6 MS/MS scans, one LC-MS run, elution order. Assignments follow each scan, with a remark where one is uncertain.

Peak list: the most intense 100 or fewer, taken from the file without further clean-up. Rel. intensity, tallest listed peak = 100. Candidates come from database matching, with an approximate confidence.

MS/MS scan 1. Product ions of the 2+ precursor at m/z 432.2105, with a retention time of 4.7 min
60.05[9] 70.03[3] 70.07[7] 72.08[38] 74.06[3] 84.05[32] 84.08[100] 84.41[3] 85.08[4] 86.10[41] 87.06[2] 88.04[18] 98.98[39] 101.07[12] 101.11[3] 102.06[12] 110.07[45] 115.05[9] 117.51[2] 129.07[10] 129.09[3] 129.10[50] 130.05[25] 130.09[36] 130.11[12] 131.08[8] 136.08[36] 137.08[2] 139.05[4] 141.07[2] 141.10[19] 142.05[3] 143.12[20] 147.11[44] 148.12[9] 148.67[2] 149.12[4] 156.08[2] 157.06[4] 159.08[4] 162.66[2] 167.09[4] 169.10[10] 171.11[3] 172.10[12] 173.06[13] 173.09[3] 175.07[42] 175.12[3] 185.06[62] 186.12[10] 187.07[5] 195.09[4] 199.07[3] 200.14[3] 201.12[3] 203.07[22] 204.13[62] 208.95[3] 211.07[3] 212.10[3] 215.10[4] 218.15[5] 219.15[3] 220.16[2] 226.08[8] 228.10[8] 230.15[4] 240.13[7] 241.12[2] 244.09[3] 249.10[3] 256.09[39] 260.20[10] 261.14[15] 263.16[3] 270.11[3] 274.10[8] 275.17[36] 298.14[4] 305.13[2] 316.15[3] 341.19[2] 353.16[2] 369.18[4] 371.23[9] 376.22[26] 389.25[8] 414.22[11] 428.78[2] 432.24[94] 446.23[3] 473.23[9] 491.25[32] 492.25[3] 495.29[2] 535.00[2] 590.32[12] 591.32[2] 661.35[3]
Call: no reliable match

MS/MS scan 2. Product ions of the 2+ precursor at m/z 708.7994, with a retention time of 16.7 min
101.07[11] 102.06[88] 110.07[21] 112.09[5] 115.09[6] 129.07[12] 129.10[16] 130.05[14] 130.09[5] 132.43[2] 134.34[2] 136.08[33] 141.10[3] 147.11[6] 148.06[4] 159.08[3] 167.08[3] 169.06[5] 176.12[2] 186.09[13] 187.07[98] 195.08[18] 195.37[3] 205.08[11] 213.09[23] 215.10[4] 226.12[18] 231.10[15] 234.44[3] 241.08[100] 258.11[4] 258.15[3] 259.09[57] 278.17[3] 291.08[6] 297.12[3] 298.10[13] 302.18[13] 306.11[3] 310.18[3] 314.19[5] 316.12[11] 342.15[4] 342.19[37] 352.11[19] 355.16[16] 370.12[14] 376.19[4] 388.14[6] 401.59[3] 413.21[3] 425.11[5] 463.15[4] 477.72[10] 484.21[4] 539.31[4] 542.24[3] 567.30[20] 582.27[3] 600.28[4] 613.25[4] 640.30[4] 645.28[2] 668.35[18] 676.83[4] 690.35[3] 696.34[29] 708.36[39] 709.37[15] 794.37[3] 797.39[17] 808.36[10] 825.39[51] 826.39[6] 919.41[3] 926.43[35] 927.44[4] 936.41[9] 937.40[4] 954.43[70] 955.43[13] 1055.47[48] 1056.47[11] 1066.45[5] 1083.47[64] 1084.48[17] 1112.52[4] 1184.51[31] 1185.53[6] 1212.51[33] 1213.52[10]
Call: GQRPQEEEEEEG - very high, 99%
Fragment assignments:
ion	m/z
immonium Q	101.07
immonium E	102.06
immonium R-NH3	112.09
b2-NH3+	169.06
b2+	186.09
y2-H2O+	187.07
y2+	205.08
a3+	314.19
y3-H2O+	316.12
b3+	342.19
internal PQE	355.16
internal EEE-H2O	370.12
internal EEE	388.14
b8++	477.72
internal PQEE	484.21
a5+	539.31
b9++	542.24
b5+	567.30
internal PQEEE	613.25
a6+	668.35
b6+	696.34
a7+	797.39
b7-NH3+	808.36
b7+	825.39
b7+ iso1	826.39
a8+	926.43
b8-H2O+	936.41
b8-NH3+	937.40
b8+	954.43
b8+ iso1	955.43
a9+	1055.47
a9+ iso1	1056.47
b9-NH3+	1066.45
b9+	1083.47
b9+ iso1	1084.48
a10+	1184.51
a10+ iso1	1185.53
b10+	1212.51
b10+ iso1	1213.52

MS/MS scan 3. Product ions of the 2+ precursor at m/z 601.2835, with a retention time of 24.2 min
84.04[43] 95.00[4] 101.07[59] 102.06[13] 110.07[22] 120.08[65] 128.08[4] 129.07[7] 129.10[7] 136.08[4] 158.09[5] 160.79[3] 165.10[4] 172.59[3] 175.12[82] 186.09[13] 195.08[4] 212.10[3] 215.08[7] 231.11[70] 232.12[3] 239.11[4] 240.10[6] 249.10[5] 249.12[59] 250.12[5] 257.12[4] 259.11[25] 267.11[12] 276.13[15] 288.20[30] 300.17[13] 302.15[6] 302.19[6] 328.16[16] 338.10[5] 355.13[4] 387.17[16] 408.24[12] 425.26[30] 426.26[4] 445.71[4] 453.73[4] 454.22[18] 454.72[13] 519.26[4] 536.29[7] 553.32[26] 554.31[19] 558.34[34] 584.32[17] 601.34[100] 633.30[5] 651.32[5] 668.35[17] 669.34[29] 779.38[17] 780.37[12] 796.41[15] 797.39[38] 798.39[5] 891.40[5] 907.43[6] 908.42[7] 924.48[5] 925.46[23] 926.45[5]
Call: EFQQDQ[+0.9840]HLR - moderate, 70%; else EFQQ[+0.9840]DQHLR - very low, 25%
Fragment assignments, assuming the first:
ion	m/z
immonium E-H2O	84.04
immonium Q	101.07
a1+	102.06
immonium H	110.07
immonium F	120.08
y1-NH3+	158.09
y1+	175.12
a2+	249.12
b2-H2O+	259.11
internal Q[+0.9840]H	267.11
internal FQ	276.13
y2+	288.20
b3-H2O+	387.17
y3-NH3+	408.24
y3+	425.26
y7-H2O++	454.22
y7-NH3++	454.72
y4+	554.31
y5-H2O+	651.32
y5+	669.34
y6-H2O+	779.38
y6-NH3+	780.37
y6+	797.39
y6+ iso1	798.39
y7-H2O+	907.43
y7-NH3+	908.42
y7+	925.46

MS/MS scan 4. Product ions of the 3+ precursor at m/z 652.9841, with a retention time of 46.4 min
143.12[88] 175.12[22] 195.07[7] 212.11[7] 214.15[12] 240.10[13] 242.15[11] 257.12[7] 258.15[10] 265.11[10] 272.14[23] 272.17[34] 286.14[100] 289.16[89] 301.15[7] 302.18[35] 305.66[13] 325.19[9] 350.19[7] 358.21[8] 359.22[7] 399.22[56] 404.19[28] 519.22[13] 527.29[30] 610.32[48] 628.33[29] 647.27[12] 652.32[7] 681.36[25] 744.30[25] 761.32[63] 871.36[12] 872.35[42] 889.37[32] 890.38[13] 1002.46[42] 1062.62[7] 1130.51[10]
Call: [+57.0215]-IDLQTAQQLQNQDDNR - moderate, 70%
Fragment assignments:
ion	m/z
a1+	143.12
y1+	175.12
internal LQ-CO	214.15
internal LQ	242.15
internal QQ	257.12
a2+	258.15
y2-NH3+	272.14
b2+	286.14
y2+	289.16
internal QTA	301.15
b3+	399.22
y3+	404.19
y4+	519.22
b4+	527.29
b5-H2O+	610.32
b5+	628.33
b6-H2O+	681.36
y6-NH3+	744.30
y6+	761.32
y7-H2O+	871.36
y7-NH3+	872.35
y7+	889.37
y7+ iso1	890.38
y8+	1002.46
y9+	1130.51

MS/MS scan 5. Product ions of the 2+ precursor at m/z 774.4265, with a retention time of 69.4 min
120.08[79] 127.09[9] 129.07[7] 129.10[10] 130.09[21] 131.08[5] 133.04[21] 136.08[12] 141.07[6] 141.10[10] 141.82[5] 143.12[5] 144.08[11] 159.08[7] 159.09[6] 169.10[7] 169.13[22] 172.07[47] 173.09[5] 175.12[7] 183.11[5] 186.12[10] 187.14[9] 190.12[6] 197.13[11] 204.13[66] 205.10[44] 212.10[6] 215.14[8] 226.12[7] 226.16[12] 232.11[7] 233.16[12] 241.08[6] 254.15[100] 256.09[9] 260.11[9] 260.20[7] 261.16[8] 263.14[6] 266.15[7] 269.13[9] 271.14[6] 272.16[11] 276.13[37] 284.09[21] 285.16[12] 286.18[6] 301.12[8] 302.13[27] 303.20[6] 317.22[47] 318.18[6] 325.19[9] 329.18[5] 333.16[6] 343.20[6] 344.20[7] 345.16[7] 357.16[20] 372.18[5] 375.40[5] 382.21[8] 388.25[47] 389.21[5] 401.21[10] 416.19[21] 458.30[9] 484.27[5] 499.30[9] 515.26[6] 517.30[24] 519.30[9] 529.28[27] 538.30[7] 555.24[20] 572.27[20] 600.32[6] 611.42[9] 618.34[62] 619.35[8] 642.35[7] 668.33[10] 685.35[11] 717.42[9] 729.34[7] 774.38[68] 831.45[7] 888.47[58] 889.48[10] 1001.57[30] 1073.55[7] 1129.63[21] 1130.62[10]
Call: no peptide assigned

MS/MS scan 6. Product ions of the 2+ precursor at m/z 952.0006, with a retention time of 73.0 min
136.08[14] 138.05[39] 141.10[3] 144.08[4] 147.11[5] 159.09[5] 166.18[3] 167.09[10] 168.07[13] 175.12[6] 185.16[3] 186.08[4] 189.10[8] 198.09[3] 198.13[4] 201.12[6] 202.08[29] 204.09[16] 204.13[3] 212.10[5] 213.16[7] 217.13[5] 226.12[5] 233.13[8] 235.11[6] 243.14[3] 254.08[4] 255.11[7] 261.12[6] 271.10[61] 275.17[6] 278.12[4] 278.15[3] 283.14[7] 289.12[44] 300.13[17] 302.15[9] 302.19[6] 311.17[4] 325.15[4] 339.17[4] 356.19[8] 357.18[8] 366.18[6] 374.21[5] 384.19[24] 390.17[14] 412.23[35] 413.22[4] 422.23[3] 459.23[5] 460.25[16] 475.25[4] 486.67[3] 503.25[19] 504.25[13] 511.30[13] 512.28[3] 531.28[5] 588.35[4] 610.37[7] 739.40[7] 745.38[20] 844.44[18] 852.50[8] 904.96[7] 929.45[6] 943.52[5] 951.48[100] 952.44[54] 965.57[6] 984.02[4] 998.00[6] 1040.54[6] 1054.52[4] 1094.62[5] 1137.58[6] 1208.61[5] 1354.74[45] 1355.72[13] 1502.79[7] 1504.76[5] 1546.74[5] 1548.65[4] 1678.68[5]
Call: SNSLFPYELLEVVH[+57.0215]AK - low, 55%; else SNSLFPYELLEVVHAK[+57.0215] - very low, 10%
Fragment assignments, assuming the first:
ion	m/z
immonium Y	136.08
y1+	147.11
y2-NH3+	201.12
b2+	202.08
a3+	261.12
b3-H2O+	271.10
b3+	289.12
b4-H2O+	384.19
internal PYE	390.17
y3+	412.23
internal PYEL	503.25
y4+	511.30
y5+	610.37
y6+	739.40
internal PYELLE	745.38
y7+	852.50
y8+	965.57
y9+	1094.62
y11+	1354.74

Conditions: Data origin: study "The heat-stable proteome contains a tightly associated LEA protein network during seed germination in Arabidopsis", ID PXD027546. Organism: Arabidopsis thaliana. Heat-stable protein fraction (95 °C, 10 min); filter-aided urea digestion with trypsin/Lys-C; C18 desalting; nanoLC on a PepMap C18 25 cm column with a 120 min gradient; Q Exactive HF, data-dependent top-10 positive-mode acquisition. Conditions of this sample: strain: Col-0; genotype: wild type; extract: heat-stable protein fraction. The enzyme used for digestion was trypsin. Instrument: Q Exactive HF, HCD.